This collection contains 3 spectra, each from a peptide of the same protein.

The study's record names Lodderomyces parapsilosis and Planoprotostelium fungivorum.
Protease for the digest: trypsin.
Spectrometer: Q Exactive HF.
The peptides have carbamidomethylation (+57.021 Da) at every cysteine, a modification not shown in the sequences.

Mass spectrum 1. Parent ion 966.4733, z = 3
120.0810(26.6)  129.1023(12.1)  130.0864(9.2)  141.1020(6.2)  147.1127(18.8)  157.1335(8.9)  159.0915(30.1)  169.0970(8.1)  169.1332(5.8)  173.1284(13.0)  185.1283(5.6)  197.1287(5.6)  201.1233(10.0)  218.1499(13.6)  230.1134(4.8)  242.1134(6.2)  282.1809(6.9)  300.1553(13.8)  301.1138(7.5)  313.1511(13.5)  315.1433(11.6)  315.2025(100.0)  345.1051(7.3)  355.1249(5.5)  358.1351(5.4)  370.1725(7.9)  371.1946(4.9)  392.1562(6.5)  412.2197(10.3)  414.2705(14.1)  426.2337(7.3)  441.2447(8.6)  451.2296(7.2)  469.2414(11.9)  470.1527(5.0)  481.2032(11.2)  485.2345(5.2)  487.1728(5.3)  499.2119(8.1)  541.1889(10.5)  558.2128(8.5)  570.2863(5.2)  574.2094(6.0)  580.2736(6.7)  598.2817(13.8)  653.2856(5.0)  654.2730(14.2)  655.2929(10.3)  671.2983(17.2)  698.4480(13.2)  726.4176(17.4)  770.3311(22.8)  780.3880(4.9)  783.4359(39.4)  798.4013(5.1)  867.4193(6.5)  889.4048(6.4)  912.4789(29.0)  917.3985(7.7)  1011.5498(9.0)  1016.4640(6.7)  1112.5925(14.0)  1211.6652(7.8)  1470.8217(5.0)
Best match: AIDANGEPVTQGGDDFVVTVEGPSGAVPAK - firm
Peaks accounted for: 120.0810 [immonium F], 129.1023 [y1-H2O], 130.0864 [y1-NH3], 141.1020 [int. PA-CO], 147.1127 [y1], 157.1335 [a2], 169.0970 [int. PA], 169.1332 [int. PV-CO], 185.1283 [b2], 197.1287 [int. PV], 201.1233 [y2-NH3], 218.1499 [y2], 230.1134 [int. TQ], 242.1134 [int. GPS], 300.1553 [b3], 301.1138 [int. DAN], 313.1511 [int. PSGA], 315.2025 [y3], 345.1051 [int. GGDD], 358.1351 [int. DANG], 371.1946 [b4], 412.2197 [int. PSGAV], 414.2705 [y4], 426.2337 [int. PVTQ], 485.2345 [b5], 653.2856 [b7-H2O], 654.2730 [b7-NH3], 671.2983 [b7], 726.4176 [y8], 783.4359 [y9], 867.4193 [b9], 912.4789 [y10], 1011.5498 [y11], 1112.5925 [y12], 1211.6652 [y13]

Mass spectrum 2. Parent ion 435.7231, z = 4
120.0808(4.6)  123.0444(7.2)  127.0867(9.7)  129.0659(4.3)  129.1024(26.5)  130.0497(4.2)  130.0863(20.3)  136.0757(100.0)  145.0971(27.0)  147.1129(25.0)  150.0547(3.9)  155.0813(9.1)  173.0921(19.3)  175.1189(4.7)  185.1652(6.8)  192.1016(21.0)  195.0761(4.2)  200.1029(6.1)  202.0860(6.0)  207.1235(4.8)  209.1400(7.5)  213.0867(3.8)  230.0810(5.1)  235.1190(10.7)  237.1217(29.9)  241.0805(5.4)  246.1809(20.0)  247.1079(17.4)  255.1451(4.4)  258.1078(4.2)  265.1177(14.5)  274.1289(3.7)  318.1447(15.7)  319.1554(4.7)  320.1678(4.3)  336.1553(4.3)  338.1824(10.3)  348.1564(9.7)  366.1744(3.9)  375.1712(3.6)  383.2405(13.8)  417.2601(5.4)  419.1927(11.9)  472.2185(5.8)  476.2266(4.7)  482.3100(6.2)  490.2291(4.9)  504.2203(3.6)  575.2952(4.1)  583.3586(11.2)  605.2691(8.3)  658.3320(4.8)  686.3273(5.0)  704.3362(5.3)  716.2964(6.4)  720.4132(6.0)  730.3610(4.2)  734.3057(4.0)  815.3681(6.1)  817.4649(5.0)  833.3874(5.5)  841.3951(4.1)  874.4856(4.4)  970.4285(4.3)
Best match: ATYTAQETGPHTVHVK - firm
Peaks accounted for: 129.1024 [y1-H2O], 130.0863 [y1-NH3], 136.0757 [immonium Y], 145.0971 [a2], 147.1129 [y1], 155.0813 [b2-H2O], 173.0921 [b2], 200.1029 [int. AQ], 207.1235 [int. PH-CO], 235.1190 [int. PH], 237.1217 [int. TY-CO], 246.1809 [y2], 247.1079 [int. TY-H2O], 258.1078 [int. QE], 265.1177 [int. TY], 318.1447 [b3-H2O], 336.1553 [b3], 338.1824 [int. HTV], 383.2405 [y3], 419.1927 [b4-H2O], 482.3100 [y4], 490.2291 [b5-H2O], 583.3586 [y5], 720.4132 [y6], 817.4649 [y7], 874.4856 [y8]

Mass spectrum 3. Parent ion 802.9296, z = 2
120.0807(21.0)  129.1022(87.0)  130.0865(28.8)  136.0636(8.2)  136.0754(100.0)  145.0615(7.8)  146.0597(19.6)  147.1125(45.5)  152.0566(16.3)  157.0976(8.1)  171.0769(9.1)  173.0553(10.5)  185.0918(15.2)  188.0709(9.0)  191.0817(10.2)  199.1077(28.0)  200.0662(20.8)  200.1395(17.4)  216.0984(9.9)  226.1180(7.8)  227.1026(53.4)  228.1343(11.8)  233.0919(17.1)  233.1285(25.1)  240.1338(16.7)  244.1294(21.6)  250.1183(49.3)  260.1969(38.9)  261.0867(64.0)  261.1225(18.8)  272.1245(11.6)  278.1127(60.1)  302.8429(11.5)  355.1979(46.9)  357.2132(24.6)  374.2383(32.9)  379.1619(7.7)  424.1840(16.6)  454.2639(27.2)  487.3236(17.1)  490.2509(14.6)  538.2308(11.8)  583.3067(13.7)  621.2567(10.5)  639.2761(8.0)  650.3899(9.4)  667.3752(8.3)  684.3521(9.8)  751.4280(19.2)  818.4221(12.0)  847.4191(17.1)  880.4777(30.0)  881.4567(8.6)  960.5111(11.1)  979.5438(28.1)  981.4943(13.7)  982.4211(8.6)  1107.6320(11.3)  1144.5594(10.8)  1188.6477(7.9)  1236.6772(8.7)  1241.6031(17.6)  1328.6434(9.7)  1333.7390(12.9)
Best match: DGVPEKVETYINIK - firm
Peaks accounted for: 129.1022 [y1-H2O], 130.0865 [y1-NH3], 136.0754 [immonium Y], 145.0615 [a2], 147.1125 [y1], 173.0553 [b2], 244.1294 [a3], 260.1969 [y2], 272.1245 [b3], 355.1979 [int. PEK], 357.2132 [y3-NH3], 374.2383 [y3], 454.2639 [int. VPEK], 487.3236 [y4], 583.3067 [int. PEKVE], 650.3899 [y5], 667.3752 [y11++], 684.3521 [int. PEKVET], 751.4280 [y6], 880.4777 [y7], 979.5438 [y8], 1107.6320 [y9], 1236.6772 [y10], 1328.6434 [b12-NH3], 1333.7390 [y11]
Another precursor seems to contribute: NYSPYYNTIDDLK [z=2] - 278.1127 [b2], 490.2509 [y4], 818.4221 [y7], 981.4943 [y8], 1241.6031 [y10]

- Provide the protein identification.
  Calponin-homology (CH) domain-containing protein (PROFUN_04164, A0A2P6NVT1, Planoprotostelium fungivorum).

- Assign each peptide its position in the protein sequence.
  DGVPEKVETYINIK (775-788), AIDANGEPVTQGGDDFVVTVEGPSGAVPAK (789-818), ATYTAQETGPHTVHVK (829-844).

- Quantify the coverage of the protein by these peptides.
  They cover 6% of the protein, 60 of its 1055 residues.